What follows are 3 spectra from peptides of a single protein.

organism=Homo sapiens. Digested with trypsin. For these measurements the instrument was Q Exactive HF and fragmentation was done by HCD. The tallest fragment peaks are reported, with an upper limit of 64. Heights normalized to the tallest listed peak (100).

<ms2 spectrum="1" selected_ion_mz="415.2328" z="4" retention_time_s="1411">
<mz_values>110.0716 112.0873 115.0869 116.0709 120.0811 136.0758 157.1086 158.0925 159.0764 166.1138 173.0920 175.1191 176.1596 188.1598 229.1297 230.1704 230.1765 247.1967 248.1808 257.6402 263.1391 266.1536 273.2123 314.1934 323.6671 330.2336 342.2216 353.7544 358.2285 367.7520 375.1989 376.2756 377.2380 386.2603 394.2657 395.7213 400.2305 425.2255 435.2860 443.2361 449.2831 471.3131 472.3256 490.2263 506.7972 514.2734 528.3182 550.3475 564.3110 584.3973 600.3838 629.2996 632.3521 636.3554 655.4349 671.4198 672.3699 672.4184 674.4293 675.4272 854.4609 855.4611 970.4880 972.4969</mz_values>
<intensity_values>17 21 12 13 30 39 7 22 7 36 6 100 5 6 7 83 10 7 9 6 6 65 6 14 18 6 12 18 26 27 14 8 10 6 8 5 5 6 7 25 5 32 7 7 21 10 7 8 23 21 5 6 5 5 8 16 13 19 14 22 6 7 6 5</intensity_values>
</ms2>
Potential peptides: {"[TMT6plex]-FK[TMT6plex]YDDAERR": "very high"}
Peak assignments: y1 at 175.1191, y2++ at 166.1138, y4++ at 266.1536, y5++ at 323.6671, b1 at 377.2380, b2++ at 367.7520, b3++ at 449.2831, b4++ at 506.7972, b5++ at 564.3110, y1-H2O at 157.1086, y1-NH3 at 158.0925, y2-NH3 at 314.1934, y3-NH3 at 443.2361, y4-NH3 at 514.2734, y4-NH3++ at 257.6402, y5-NH3 at 629.2996, K[TMT6plex]YD internal at 636.3554, immonium R-NH3 at 112.0873, immonium F at 120.0811, immonium Y at 136.0758, whole tag at 230.1704

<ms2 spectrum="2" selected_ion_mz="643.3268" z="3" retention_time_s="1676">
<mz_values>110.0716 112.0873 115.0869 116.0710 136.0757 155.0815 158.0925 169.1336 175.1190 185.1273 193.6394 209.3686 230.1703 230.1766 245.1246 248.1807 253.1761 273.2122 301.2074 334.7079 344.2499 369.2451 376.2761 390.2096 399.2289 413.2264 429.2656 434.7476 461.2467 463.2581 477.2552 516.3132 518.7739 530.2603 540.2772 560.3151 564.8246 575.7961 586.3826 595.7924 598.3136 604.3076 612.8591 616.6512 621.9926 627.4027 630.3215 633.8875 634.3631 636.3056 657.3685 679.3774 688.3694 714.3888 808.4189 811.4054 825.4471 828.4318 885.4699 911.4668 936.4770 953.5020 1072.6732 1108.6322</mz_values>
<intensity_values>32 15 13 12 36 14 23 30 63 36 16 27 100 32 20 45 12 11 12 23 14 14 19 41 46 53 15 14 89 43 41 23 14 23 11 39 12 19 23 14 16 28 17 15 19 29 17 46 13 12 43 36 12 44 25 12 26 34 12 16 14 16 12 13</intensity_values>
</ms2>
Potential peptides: {"[TMT6plex]-RFYEQM[Oxidation]NGPVAGASR": "very high"}
Peak assignments: y1 at 175.1190, y4 at 390.2096, y5 at 461.2467, y6 at 560.3151, y7 at 657.3685, y8 at 714.3888, y9 at 828.4318, b1++ at 193.6394, b4 at 825.4471, b4++ at 413.2264, b5 at 953.5020, b5++ at 477.2552, b8++ at 636.3056, y1-NH3 at 158.0925, y2-NH3 at 245.1246, y9-NH3 at 811.4054, y10-CH4SO at 911.4668, b2-NH3 at 516.3132, b3-NH3 at 679.3774, b4-NH3 at 808.4189, b5-NH3 at 936.4770, precursor-CH4SO+++ at 621.9926, GP internal at 155.0815, immonium R-NH3 at 112.0873, immonium Y at 136.0757, whole tag at 230.1703

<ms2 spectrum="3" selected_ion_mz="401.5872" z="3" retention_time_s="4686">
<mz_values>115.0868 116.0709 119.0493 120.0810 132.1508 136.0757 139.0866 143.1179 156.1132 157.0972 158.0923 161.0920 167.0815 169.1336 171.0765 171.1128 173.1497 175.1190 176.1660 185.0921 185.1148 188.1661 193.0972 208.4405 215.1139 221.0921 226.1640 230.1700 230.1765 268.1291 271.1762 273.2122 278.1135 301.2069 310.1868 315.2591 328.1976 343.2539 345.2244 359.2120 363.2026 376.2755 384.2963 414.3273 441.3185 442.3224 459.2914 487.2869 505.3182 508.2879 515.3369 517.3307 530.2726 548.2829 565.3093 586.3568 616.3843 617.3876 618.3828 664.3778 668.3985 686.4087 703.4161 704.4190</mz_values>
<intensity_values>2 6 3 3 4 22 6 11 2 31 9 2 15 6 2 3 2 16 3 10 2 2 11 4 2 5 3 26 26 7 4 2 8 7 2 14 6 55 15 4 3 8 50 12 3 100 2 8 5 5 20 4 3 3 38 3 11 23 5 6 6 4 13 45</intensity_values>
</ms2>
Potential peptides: {"[TMT6plex]-LVPVGYGIR": "very high"}
Peak assignments: y1 at 175.1190, y3 at 345.2244, y4 at 508.2879, y5 at 565.3093, y6 at 664.3778, b1 at 343.2539, b2 at 442.3224, y1-NH3 at 158.0923, y2-NH3 at 271.1762, y3-NH3 at 328.1976, y5-NH3 at 548.2829, a1 at 315.2591, a2 at 414.3273, GI-CO internal at 143.1179, VG internal at 157.0972, GI internal at 171.1128, GY-CO internal at 193.0972, GY internal at 221.0921, GYG internal at 278.1135, immonium Y at 136.0757, whole tag at 230.1700

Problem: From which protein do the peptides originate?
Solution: Elongation factor 1-delta (EEF1D, P29692).

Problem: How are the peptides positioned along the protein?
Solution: FKYDDAERR (16-24), RFYEQMNGPVAGASR (24-38), LVPVGYGIR (233-241).

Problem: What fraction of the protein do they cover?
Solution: 32 out of 281 residues (11%).